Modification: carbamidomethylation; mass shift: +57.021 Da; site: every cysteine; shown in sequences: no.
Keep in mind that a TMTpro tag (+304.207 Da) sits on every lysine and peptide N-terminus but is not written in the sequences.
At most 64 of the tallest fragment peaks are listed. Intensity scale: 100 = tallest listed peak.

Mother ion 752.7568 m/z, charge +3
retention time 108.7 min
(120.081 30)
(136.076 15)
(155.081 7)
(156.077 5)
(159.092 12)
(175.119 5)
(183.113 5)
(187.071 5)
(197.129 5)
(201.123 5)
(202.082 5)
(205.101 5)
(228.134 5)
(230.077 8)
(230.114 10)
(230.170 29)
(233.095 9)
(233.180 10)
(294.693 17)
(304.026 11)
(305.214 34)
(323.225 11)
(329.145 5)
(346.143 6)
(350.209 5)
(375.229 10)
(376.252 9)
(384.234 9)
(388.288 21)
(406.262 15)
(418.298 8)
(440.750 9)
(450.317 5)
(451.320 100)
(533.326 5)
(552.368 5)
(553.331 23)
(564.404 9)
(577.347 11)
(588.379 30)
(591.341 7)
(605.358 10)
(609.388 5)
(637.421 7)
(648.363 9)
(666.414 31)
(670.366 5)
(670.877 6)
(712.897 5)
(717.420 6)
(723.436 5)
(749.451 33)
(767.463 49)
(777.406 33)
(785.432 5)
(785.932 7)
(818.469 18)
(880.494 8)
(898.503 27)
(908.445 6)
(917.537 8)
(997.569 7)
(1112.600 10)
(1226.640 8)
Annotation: 451.32 = y1 +K; 588.38 = y2 +H; 294.69 = y2²⁺; 717.42 = y3 +E; 818.47 = y4 +T; 917.54 = y5 +V; 406.26 = b1 +T; 553.33 = b2 +F; 666.41 = b3 +L; 767.46 = b4 +T; 898.50 = b5 +M; 997.57 = b6 +V; 1112.60 = b7 +D; 1226.64 = b8 +N; 350.21 = y3-H2O²⁺; 670.88 = y9-H2O²⁺; 749.45 = b4-H2O; 880.49 = b5-H2O; 183.11 = int VT-H2O; 201.12 = int VT; 202.08 = int DN-CO; 205.10 = int TM-CO; 228.13 = int NL; 230.08 = int DN; 233.10 = int TM; 329.15 = int VDN; 346.14 = int MVD; 120.08 = imm. F; 305.21 = intact tag
Leading candidate: TFLTMVDNLVTEHK (99%)
Molecular formula: C89[13C]14H168N20[15N]4O29S
Calculated mass: 2255.2481 Da
Intensity explained: 61%
Bond coverage: 13 of 13
Protein's organism: Rattus norvegicus
Observed mass: 2255.249 Da
Residues the ladder does not order: none

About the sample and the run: Biological source: Rattus norvegicus. Proteins were digested with trypsin. Note that the data were acquired on Q Exactive HF with HCD fragmentation.